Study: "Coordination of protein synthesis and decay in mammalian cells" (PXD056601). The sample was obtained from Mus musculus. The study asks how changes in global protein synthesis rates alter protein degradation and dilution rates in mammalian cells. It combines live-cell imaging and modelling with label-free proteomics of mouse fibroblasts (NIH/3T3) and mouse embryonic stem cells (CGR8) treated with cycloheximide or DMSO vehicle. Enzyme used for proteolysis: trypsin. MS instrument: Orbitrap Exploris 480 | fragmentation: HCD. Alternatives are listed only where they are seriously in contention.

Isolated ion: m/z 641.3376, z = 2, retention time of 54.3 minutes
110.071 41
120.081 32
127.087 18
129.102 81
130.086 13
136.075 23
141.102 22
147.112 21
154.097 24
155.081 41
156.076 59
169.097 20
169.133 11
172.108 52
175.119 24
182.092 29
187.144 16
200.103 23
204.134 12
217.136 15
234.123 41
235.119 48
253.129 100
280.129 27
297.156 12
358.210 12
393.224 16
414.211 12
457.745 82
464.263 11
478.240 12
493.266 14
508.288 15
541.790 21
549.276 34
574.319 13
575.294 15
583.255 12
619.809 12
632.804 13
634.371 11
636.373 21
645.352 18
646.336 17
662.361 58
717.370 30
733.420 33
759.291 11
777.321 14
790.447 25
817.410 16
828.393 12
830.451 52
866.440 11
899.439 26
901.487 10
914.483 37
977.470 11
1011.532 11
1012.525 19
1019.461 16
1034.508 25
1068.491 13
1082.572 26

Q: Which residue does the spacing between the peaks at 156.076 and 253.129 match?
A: Between the peaks lies a gap of 97.053, matching proline (P), for which the residue mass is 97.053.

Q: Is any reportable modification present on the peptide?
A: Nope.

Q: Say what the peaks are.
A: imm(H) 110.071, int(AP-CO) 141.102, y1 156.076, int(AP) 169.097, a2 172.108, b2-H2O 182.092, b2 200.103, y2-H2O 235.119, y2 253.129, b3-NH3 280.129, b3 297.156, int(HAAL) 393.224, b9-H2O^2 414.211, y9^2 457.745, int(PTAHA) 478.240, y10^2 493.266, y5 508.288, y11^2 541.790, int(PTAHAA) 549.276, int(PAPTAH) 575.294, y6 645.352, b9-NH3 828.393, b10-NH3 899.439, y9 914.483, b11-H2O 1011.532, b11-NH3 1012.525, y11 1082.572

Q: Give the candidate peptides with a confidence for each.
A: QAPAPTAHAALPH [secure, 99%]

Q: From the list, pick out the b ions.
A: b2 and b3.

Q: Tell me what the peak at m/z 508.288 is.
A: m/z 508.288 is assigned as y5, that is, the last 5 residues (AALPH), charge 1+.

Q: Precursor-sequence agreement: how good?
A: The theoretical value, m/z 641.3386, yields a relative error of -1.5 ppm.

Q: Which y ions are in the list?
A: y1, y2, y5, y6, y9, y10 and y11.